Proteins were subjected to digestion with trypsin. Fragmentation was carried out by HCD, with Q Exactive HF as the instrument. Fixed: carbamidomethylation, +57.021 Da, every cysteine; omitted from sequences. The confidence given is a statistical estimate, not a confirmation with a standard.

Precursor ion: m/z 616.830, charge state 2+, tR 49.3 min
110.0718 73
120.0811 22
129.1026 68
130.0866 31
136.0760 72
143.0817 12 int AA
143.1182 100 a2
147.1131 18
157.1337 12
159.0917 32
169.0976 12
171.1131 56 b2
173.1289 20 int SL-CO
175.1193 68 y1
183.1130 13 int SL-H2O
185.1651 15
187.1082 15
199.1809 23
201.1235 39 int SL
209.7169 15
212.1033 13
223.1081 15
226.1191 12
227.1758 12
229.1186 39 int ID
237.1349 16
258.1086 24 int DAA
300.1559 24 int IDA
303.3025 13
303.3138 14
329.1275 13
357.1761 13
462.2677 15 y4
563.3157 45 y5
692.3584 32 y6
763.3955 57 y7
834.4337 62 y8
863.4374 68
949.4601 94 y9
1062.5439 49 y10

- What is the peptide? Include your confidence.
  AVIDAAETSSLR
P(correct): 99%

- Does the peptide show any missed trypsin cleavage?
  Missed cleavages: none.